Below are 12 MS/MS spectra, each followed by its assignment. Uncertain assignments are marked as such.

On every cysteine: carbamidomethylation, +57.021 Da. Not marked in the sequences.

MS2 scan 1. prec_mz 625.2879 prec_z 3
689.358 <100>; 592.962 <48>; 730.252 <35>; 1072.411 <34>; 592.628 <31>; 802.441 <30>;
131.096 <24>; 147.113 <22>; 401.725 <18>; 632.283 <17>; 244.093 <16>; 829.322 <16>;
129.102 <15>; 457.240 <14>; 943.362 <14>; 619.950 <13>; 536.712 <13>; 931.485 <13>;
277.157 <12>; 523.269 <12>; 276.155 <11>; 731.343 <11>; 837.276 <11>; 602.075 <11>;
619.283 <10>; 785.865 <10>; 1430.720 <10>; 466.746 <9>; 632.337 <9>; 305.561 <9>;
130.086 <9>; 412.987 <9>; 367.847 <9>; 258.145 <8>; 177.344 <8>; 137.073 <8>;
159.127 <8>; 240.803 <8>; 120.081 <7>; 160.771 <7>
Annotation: Imm-F (120.081), y1-18 (129.102), y1-17 (130.086), y1 (147.113), internal NE (244.093), y2-18 (258.145), y2 (276.155), y7^2 (401.725), y8-18^2 (457.240), y9^2 (523.269), b9^2 (536.712), prec-98^3 (592.628), prec-98^3 13C (592.962), prec-18^3 (619.283), b6-98 (632.283), y5 (632.337), y6 (689.358), b6 (730.252), b7-98 (731.343), y7 (802.441), b7 (829.322), y8 (931.485), b8 (943.362), b9 (1072.411)
Match: SRS[+79.9663]FGDVNEIGAREEK
Est. probability: 50%
Alternative assignments: S[+79.9663]RSFGDVNEIGAREEK - 45%

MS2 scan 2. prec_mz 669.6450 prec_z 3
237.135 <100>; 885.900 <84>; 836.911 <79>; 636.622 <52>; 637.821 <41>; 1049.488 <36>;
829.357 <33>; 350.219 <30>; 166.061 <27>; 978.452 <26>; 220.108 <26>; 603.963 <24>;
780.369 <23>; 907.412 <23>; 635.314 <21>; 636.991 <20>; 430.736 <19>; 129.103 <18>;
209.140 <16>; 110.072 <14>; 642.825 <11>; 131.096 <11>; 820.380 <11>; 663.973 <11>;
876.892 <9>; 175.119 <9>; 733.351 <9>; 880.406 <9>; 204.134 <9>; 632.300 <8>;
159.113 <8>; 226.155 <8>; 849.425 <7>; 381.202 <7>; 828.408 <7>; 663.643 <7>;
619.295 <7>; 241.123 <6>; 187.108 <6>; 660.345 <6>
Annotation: Imm-H (110.072), y1 (175.119), a2 (209.140), internal PK (226.155), b2 (237.135), b3 (350.219), b8-98^2 (430.736), y5 (632.300), b6-98 (635.314), y17^3 (636.622), prec-98^3 (636.991), y12^2 (637.821), prec-18^3 (663.643), prec-17^3 (663.973), y6 (733.351), y15-98^2 (780.369), y7 (820.380), y15^2 (829.357), y16-98^2 (836.911), y16-18^2 (876.892), y16^2 (885.900), y8 (907.412), y9 (978.452), y10 (1049.488)
Match: VHLSES[+79.9663]PKAASSTQEAER
Est. probability: 85%
Alternative assignments: VHLS[+79.9663]ESPKAASSTQEAER - 10%
Modified residues: phosphorylation on S6
Formula: C79H132N25O34P
Error: +1.3 ppm
Cleavages seen: 11 of 17
Residues whose order the peaks leave open: S4-S6, P7-K8, Q14-E17

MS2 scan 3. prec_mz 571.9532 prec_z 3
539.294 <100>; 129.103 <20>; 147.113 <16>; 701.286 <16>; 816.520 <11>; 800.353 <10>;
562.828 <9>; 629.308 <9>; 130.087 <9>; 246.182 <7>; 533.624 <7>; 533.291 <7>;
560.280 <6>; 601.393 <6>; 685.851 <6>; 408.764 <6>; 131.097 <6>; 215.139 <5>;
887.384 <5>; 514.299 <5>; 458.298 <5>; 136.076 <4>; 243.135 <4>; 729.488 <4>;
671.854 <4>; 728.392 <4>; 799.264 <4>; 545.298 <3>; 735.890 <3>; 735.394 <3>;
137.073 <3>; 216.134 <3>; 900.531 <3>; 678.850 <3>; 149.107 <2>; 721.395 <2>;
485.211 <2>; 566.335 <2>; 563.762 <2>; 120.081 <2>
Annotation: y1-18 (129.103), y1-17 (130.087), y1 (147.113), internal EL-28 (215.139), internal SK (216.134), internal EL (243.135), y2 (246.182), y7^2 (408.764), y8^2 (458.298), b5-98 (485.211), prec-98^3 (539.294), y10^2 (566.335), y5 (601.393), b12-98^2 (629.308), b13-98^2 (685.851), b7-98 (701.286), y6 (729.488), b7 (799.264), b8-98 (800.353), y7 (816.520), b9-98 (887.384)
Match: SGS[+79.9663]RDSEVSKELIVK
Est. probability: 50%
Alternative assignments: S[+79.9663]GSRDSEVSKELIVK - 50%

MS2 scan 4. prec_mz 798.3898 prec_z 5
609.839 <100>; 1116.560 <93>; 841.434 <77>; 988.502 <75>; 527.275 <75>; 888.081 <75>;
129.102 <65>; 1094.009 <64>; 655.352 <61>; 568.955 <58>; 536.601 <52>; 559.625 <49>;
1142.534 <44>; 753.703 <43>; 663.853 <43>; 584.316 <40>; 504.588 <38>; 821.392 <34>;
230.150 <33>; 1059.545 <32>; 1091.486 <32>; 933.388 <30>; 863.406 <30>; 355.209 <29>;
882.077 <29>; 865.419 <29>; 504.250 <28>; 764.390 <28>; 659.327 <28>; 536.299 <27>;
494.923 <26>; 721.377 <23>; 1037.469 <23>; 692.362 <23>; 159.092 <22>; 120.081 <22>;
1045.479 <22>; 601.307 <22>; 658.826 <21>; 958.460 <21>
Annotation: nothing assigned
Match: no confident match

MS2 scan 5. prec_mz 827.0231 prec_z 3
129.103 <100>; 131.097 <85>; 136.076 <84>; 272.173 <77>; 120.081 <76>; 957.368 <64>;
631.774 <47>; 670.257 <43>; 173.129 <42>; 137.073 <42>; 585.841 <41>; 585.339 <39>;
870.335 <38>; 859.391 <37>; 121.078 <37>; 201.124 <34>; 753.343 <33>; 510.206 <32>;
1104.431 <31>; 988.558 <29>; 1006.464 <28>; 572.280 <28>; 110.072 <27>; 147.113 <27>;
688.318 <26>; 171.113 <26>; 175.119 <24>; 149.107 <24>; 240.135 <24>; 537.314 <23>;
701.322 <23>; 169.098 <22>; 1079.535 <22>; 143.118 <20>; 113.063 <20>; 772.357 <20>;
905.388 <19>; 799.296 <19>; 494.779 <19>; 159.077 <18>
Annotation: nothing assigned
Match: none found

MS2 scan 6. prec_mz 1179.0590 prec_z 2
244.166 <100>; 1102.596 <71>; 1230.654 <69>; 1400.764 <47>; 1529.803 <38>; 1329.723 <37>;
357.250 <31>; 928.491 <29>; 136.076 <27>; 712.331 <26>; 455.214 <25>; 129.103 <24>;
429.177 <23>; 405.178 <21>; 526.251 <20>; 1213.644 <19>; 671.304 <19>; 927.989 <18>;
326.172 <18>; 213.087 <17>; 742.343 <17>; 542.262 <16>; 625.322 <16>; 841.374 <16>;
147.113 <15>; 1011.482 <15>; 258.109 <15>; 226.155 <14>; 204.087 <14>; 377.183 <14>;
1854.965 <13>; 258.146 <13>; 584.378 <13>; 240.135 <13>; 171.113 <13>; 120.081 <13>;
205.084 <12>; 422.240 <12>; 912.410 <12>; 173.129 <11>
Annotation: Imm-F (120.081), y1-18 (129.103), y1 (147.113), internal AV (171.113), internal PD (213.087), y2-18 (226.155), y2 (244.166), b3-98 (258.109), internal PDI (326.172), y3 (357.250), b4-98 (405.178), internal PDIE (455.214), internal PDIEA (526.251), y5 (584.378), internal PDIEAV (625.322), y17^2 (927.989), y17^2 13C (928.491), y10 (1102.596), y11 (1230.654), y12 (1329.723), y13 (1400.764), y14 (1529.803), y17 (1854.965)
Match: TS[+79.9663]SFPDIEAVQGCSTLNLLPK
Est. probability: 45%
Alternative assignments: TSS[+79.9663]FPDIEAVQGCSTLNLLPK - 40%; T[+79.9663]SSFPDIEAVQGCSTLNLLPK - 10%

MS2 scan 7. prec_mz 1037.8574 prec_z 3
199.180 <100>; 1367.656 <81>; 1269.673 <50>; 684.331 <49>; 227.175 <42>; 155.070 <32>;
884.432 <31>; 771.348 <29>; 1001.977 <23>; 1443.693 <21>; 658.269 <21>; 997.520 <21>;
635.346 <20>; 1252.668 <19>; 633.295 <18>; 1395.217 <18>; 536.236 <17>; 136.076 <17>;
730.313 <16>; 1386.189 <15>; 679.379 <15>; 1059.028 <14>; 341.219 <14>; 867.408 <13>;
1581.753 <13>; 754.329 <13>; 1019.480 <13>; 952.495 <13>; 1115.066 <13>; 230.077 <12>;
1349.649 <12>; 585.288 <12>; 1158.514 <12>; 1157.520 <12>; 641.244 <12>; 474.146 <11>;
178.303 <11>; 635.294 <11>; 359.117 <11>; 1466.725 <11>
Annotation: nothing assigned
Match: no reliable match

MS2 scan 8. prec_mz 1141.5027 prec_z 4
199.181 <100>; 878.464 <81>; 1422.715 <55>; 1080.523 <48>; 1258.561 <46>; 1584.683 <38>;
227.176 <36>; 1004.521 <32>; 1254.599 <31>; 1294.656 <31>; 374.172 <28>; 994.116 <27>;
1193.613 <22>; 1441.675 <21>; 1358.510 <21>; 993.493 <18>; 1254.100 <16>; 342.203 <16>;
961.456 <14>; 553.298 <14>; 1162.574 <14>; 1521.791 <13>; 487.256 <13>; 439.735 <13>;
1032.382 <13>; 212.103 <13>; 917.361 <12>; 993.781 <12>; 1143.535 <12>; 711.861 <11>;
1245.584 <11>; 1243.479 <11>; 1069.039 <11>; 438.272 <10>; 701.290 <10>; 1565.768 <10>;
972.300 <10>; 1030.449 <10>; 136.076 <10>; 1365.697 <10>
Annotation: Imm-Y (136.076), a2 (199.181), internal PN (212.103), b2 (227.176), b3 (342.203), internal EPF (374.172), y3 (438.272), y7^2 (439.735), internal PFEL (487.256), y4 (553.298), internal PNDPNY (701.290), y13^2 (711.861), y7 (878.464), y8 (993.493), y26^3 (993.781), y26^3 13C (994.116), y18^2 (1004.521), b9 (1030.449), y19^2 (1069.039), y9 (1080.523), b10 (1143.535), y10 (1193.613), y22^2 (1245.584), y23-98^2 (1254.100), y23-98^2 13C (1254.599), b11 (1258.561), y11 (1294.656), y12 (1365.697), y13 (1422.715), y14 (1521.791), b14 (1584.683)
Match: LIDTDGDYHIDPNDPNYDS[+79.9663]GEEPFELVGATLSDPLDDYKK
Est. probability: 99%
Modified residues: phosphorylation on S19
Formula: C197H289N46O77P
Error: -0.7 ppm
Cleavages seen: 19 of 39
Residues whose order the peaks leave open: T4-H9, P12-D14, P15-D18, S19-E21, P23-L26, P34-D36, Y38-K40

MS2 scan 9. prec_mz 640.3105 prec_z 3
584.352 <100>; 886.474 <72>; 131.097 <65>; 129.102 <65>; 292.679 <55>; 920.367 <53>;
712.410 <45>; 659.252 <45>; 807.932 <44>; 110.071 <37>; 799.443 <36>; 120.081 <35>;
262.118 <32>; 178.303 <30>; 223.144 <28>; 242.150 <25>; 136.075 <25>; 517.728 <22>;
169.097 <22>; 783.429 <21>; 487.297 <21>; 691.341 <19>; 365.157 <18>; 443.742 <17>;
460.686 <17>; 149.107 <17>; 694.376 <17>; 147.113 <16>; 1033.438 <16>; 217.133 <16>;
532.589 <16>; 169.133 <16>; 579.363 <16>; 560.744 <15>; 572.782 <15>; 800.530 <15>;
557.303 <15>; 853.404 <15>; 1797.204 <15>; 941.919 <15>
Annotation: Imm-H (110.071), Imm-F (120.081), y1-18 (129.102), y1 (147.113), internal AP (169.097), internal FN (262.118), y5^2 (292.679), b4-98 (365.157), y9^2 (443.742), b8^2 (460.686), y4 (487.297), y11^2 (557.303), b10^2 (560.744), y5 (584.352), b6 (659.252), y7 (712.410), y8 (799.443), y9 (886.474), b8 (920.367), b9 (1033.438)
Match: HGTS[+79.9663]PVFNISSGAPPSRK
Est. probability: 80%
Alternative assignments: HGT[+79.9663]SPVFNISSGAPPSRK - 15%

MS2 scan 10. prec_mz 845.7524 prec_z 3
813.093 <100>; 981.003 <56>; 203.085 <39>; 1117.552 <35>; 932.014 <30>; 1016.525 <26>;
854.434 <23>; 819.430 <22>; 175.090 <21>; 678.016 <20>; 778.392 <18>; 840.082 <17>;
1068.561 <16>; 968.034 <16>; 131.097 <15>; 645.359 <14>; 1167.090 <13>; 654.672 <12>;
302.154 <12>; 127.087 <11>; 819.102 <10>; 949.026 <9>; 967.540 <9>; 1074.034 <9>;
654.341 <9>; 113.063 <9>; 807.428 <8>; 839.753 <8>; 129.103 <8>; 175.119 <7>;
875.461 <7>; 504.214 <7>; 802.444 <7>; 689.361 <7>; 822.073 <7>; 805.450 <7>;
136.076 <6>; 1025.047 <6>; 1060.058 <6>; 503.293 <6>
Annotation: nothing assigned
Match: unassigned

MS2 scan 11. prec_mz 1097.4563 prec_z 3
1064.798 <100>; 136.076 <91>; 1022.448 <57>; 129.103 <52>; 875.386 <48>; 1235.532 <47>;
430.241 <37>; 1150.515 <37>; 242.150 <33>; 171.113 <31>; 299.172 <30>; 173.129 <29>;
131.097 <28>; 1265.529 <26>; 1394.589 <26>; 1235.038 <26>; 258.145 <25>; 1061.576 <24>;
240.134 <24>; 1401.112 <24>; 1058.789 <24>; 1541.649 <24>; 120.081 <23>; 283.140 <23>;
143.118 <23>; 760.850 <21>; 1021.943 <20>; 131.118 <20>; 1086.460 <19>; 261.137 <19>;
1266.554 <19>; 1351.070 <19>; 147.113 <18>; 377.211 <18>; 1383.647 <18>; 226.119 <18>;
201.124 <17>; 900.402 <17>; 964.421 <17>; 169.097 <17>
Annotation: nothing assigned
Match: no peptide assigned

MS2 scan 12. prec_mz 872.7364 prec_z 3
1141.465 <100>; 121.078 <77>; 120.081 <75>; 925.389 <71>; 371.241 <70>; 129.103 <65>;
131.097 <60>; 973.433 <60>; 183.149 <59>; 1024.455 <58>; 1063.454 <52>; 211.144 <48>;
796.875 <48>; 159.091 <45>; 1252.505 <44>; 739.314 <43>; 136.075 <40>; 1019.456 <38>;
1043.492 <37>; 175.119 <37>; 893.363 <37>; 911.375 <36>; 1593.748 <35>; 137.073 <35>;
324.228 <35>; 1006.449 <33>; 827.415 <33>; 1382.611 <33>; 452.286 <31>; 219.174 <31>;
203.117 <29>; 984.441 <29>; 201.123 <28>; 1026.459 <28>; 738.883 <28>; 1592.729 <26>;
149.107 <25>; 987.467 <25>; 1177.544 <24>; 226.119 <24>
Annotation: nothing assigned
Match: unassigned

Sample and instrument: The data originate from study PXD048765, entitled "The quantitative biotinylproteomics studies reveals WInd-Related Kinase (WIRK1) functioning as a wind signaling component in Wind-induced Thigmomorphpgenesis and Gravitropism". The sample was sourced from Arabidopsis thaliana. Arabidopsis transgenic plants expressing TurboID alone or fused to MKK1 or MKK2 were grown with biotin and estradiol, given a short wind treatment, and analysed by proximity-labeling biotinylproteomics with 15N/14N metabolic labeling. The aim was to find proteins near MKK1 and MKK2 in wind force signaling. The mass spectrometer was Orbitrap Fusion Lumos.